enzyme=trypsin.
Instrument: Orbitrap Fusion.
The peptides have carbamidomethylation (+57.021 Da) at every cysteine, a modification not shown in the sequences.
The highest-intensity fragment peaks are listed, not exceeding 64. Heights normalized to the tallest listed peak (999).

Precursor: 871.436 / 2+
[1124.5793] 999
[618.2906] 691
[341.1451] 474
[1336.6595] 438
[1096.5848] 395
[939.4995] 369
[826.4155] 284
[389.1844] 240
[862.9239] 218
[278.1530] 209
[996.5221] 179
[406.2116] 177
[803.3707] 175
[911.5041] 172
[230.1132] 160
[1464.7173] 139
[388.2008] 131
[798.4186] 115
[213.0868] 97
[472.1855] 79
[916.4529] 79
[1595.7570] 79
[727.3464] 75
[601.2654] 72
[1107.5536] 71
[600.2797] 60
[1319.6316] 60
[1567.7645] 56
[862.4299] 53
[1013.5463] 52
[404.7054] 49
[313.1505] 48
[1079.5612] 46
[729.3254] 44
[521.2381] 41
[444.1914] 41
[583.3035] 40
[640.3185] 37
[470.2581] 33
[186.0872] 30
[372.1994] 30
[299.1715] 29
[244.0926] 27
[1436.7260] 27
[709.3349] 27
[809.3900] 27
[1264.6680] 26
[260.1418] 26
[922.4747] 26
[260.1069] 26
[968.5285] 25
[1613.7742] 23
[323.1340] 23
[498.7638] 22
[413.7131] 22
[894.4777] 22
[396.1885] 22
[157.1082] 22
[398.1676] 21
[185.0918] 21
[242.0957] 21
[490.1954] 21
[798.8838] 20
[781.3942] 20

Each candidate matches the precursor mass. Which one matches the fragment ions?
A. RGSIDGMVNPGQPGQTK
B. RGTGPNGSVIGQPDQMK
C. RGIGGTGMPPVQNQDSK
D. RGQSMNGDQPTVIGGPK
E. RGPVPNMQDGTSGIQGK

B, RGTGPNGSVIGQPDQMK.

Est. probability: 0.99
Identified fragments:
* 185.0918 = internal PD-CO
* 186.0872 = internal GQ
* 213.0868 = internal PD
* 244.0926 = internal DQ
* 260.1069 = internal QM
* 260.1418 = y2-H2O
* 278.1530 = y2
* 299.1715 = internal IGQ
* 313.1505 = internal GTGP
* 341.1451 = internal QPD
* 372.1994 = b4
* 388.2008 = y3-H2O
* 389.1844 = y3-NH3
* 398.1676 = internal GQPD
* 404.7054 = b9-H2O^2
* 406.2116 = y3
* 413.7131 = b9^2
* 470.2581 = b10^2
* 472.1855 = internal PDQM
* 498.7638 = b11^2
* 521.2381 = y4
* 600.2797 = y5-H2O
* 601.2654 = y5-NH3
* 618.2906 = y5
* 640.3185 = b7
* 709.3349 = b8-H2O
* 727.3464 = b8
* 729.3254 = y6-NH3
* 798.4186 = a9
* 803.3707 = y7
* 809.3900 = b9-NH3
* 826.4155 = b9
* 862.4299 = precursor-H2O^2
* 862.9239 = precursor-NH3^2
* 911.5041 = a10
* 916.4529 = y8
* 922.4747 = b10-NH3
* 939.4995 = b10
* 968.5285 = a11
* 996.5221 = b11
* 1096.5848 = a12
* 1107.5536 = b12-NH3
* 1124.5793 = b12
* 1319.6316 = b14-NH3
* 1336.6595 = b14
* 1436.7260 = a15
* 1464.7173 = b15
* 1567.7645 = y16-H2O
* 1595.7570 = b16